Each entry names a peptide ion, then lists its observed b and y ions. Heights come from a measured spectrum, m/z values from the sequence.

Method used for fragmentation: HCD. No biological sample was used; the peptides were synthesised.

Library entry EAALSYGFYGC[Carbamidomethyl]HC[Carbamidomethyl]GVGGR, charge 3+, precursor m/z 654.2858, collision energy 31
175.1190,7 [y1]
201.0870,43 [b2]
232.1404,6 [y2]
272.1241,44 [b3]
289.1619,32 [y3]
371.6743,11 [y7++]
385.2082,4 [b4]
388.2303,5 [y4]
445.2518,33 [y5]
451.6896,9 [y8++]
472.2402,2 [b5]
480.2003,28 [y9++]
561.7320,66 [y10++]
605.2824,42 [y6]
635.2662,30 [y11++]
663.7770,100 [y12++]
742.3413,36 [y7]
745.3086,68 [y13++]
788.8246,86 [y14++]
836.8478,2 [b15++]
845.3666,16 [y15++]
880.8853,9 [y16++]
902.3719,19 [y8]
916.4038,3 [y17++]
959.3934,65 [y9]
1059.4781,2 [b10]
1122.4568,37 [y10]
1269.5251,7 [y11]
1326.5466,17 [y12]
1576.6420,2 [y14]

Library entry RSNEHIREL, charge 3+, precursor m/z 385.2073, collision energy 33
132.1019,5 [y1]
244.1404,9 [b2]
312.6461,21 [b5++]
334.1979,17 [y5++]
358.1833,57 [b3]
369.1881,3 [b6++]
417.2456,76 [y3]
447.2386,4 [b7++]
455.7407,2 [y7++]
487.2259,83 [b4]
499.2567,3 [y8++]
511.7599,2 [b8++]
530.3297,100 [y4]
624.2849,19 [b5]
667.3886,27 [y5]
737.3689,2 [b6]
796.4312,2 [y6]
997.5061,2 [y8]

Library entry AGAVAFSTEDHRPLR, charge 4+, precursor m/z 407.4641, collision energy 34
129.0659,11 [b2]
175.1190,17 [y1]
200.1030,12 [b3]
271.1821,8 [y4++]
288.2030,1 [y2]
299.1714,7 [b4]
339.7115,100 [y5++]
370.2085,4 [b5]
385.2558,15 [y3]
397.2250,5 [y6++]
461.7463,7 [y7++]
512.2701,14 [y8++]
517.2769,1 [b6]
519.2707,1 [y14+++]
555.7861,33 [y9++]
629.3204,19 [y10++]
664.8389,19 [y11++]
678.4158,4 [y5]
705.3566,1 [b8]
714.3731,2 [y12++]
793.4427,1 [y6]

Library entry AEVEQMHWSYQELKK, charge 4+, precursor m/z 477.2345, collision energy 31
147.1128,21 [y1]
201.0870,98 [b2]
275.2078,21 [y2]
300.1554,3 [b3]
323.2001,3 [y5++]
388.2918,22 [y3]
404.7318,4 [y6++]
448.2478,2 [y7++]
493.2467,2 [y11+++]
517.3344,28 [y4]
536.2609,3 [y12+++]
541.2875,4 [y8++]
569.2838,12 [y13+++]
609.8170,47 [y9++]
645.3930,21 [y5]
675.3372,36 [y10++]
739.3665,33 [y11++]
803.8878,100 [y12++]
808.4564,19 [y6]
895.4883,34 [y7]
1081.5676,35 [y8]
1218.6266,11 [y9]

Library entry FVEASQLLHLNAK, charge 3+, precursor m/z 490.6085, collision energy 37
147.1128,31 [y1]
218.1499,32 [y2]
247.1441,39 [b2]
291.6715,10 [y5++]
332.1928,65 [y3]
348.2136,4 [y6++]
376.1867,5 [b3]
404.7556,5 [y7++]
445.2769,65 [y4]
468.7849,2 [y8++]
512.3009,18 [y9++]
547.8195,8 [y10++]
582.3358,100 [y5]
612.3408,4 [y11++]
695.4199,67 [y6]
808.5040,47 [y7]
936.5625,7 [y8]
1023.5945,20 [y9]
1094.6317,9 [y10]
1223.6743,1 [y11]

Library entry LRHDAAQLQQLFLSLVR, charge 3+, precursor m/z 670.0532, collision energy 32
175.1190,17 [y1]
261.6428,3 [b4++]
270.1924,5 [b2]
274.1874,5 [y2]
297.1613,15 [b5++]
332.6799,9 [b6++]
387.2714,8 [y3]
396.7092,92 [b7++]
407.2514,3 [b3]
453.2512,36 [b8++]
474.3035,39 [y4]
517.2805,43 [b9++]
522.2783,14 [b4]
581.3098,57 [b10++]
587.3875,44 [y5]
593.3154,14 [b5]
637.8518,26 [b11++]
664.3525,40 [b6]
711.3860,8 [b12++]
734.4559,100 [y6]
792.4111,60 [b7]
847.5400,57 [y7]
905.4952,41 [b8]
975.5986,67 [y8]
1033.5537,18 [b9]
1103.6571,26 [y9]
1161.6123,8 [b10]
1216.7412,7 [y10]

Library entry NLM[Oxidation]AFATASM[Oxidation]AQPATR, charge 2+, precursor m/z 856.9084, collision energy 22
175.1190,5 [y1]
228.1343,2 [b2]
276.1666,4 [y2]
347.2037,1 [y3]
375.1697,12 [b3]
444.2565,100 [y4]
446.2068,15 [b4]
572.3151,14 [y5]
593.2752,20 [b5]
634.3086,1 [y12++]
643.3522,13 [y6]
664.3123,19 [b6]
743.3448,17 [y14++]
765.3600,11 [b7]
790.3876,9 [y7]
799.8869,2 [y15++]
836.3971,10 [b8]
877.4196,32 [y8]
923.4291,4 [b9]
948.4567,22 [y9]
1049.5044,34 [y10]
1070.4645,5 [b10]
1120.5415,34 [y11]
1141.5016,10 [b11]
1267.6100,15 [y12]
1269.5602,48 [b12]
1338.6471,12 [y13]
1437.6501,2 [b14]
1485.6825,3 [y14]

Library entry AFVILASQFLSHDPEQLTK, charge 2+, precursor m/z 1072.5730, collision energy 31
147.1128,9 [y1]
219.1128,48 [b2]
248.1605,20 [y2]
318.1812,100 [b3]
361.2445,14 [y3]
431.2653,47 [b4]
489.3031,11 [y4]
544.3494,19 [b5]
615.3865,17 [b6]
702.4185,7 [b7]
715.3985,98 [y6]
765.3834,10 [y13++]
800.9019,15 [y14++]
830.4254,20 [y7]
857.4440,11 [y15++]
913.9860,9 [y16++]
963.5202,6 [y17++]
967.4843,21 [y8]
977.5455,11 [b9]
1054.5164,44 [y9]
1167.6005,24 [y10]
1314.6688,24 [y11]
1429.7474,23 [b13]
1442.7274,7 [y12]
1529.7594,35 [y13]
1600.7965,33 [y14]
1655.8428,7 [b15]
1713.8806,18 [y15]
1783.9014,3 [b16]